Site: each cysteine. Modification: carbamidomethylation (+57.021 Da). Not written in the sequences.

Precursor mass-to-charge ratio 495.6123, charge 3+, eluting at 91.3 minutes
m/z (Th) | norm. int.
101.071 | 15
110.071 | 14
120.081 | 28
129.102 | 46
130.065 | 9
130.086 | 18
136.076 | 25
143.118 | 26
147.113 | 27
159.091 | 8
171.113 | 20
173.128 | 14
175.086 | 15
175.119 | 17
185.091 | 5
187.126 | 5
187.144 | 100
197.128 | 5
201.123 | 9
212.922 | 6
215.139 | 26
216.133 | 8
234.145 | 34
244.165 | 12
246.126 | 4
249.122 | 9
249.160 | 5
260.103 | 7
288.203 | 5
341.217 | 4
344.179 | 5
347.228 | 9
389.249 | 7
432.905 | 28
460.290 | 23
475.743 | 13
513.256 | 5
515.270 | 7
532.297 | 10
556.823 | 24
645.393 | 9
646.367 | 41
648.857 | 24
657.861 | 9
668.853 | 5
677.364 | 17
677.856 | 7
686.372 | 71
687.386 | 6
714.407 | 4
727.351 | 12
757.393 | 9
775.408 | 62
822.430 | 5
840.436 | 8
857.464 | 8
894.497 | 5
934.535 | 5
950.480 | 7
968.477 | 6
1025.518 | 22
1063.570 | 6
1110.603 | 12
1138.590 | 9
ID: LGW(+15.99)VRPDLGQLSK
Est. probability: 90%
Elemental formula: C67H109N19O19 | Calculated mass: 1483.8147 Da | Explained intensity: 41% | Bond coverage: 8 of 12 | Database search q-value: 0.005 | From protein: NADH dehydrogenase [ubiquinone] 1 alpha subcomplex subunit 8 (Ndufa8, Q9DCJ5) | Observed mass: 1483.815 Da | Stretches of unproven order: V4-R5, P6-D7, L8-Q10
Peak assignments: 147.113: y1, 234.145: y2, 347.228: y3, 645.393: y6, 857.464: y8, 556.823: y10^2, 657.861: y11^2, 686.372: y12^2, 171.113: b2, 840.436: b7, 1138.590: b10, 129.102: y1-18, 130.086: y1-17, 216.133: y2-18, 648.857: y11-18^2, 677.364: y12-18^2, 677.856: y12-17^2, 822.430: b7-18, 143.118: a2, 1110.603: a10, 515.270: int. GW(+15.99)VR, 101.071: Imm-Q, 159.091: Imm-W

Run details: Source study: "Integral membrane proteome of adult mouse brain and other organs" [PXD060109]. In terms of species, the sample is from Mus musculus. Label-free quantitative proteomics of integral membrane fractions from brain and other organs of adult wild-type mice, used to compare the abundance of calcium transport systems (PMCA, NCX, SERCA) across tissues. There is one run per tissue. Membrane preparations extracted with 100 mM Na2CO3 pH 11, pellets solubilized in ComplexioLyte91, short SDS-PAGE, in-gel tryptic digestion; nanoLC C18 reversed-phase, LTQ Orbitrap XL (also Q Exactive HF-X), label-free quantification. Sample conditions: genotype: wild type; material: heart; extract: integral membrane fraction (carbonate-extracted); time: adult. Protein digestion was performed with trypsin.